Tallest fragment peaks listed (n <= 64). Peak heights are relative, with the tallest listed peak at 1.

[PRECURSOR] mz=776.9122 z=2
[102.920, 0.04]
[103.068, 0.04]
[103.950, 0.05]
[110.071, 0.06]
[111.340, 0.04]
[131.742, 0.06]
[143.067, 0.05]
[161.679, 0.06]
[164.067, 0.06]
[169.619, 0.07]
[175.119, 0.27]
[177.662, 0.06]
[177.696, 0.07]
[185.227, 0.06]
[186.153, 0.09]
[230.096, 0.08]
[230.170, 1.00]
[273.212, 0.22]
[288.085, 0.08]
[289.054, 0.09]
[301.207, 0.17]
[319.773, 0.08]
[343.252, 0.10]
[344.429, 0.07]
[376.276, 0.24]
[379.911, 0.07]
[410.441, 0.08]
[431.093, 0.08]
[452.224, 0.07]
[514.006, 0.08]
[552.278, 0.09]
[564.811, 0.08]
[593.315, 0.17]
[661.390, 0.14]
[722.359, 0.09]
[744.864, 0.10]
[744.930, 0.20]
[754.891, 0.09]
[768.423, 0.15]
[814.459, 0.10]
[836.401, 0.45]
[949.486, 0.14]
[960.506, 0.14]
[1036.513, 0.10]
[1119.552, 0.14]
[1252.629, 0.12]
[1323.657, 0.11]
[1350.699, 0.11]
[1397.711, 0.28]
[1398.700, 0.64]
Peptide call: [+229.1629]-AYEENISTLQR - high
Elemental formula: C64[13C]4H110N17[15N]O23
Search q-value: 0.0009
Source protein: Golgin A4 (GOLGA4, A0A8P0PQR9)
Location: 1785-1795
Measured neutral mass: 1551.810 Da
Order not fixed by the main ion series: Y2-E3, T8-Q10
Marked peaks:
230.170 cleaved tag
836.401 b5
175.119 y1
273.212 a1
593.315 b3
301.207 b1
960.506 y8
949.486 b6
1119.552 b8-H2O
1252.629 y10
1036.513 b7
722.359 b4

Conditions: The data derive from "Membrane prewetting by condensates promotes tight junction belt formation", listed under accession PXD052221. The sample material stems from Canis lupus familiaris. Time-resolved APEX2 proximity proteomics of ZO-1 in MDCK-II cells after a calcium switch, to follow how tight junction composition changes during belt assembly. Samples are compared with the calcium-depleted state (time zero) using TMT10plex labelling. The sample: strain: MDCK-II. Proteolysis was carried out with trypsin. The data come from Orbitrap Fusion Lumos.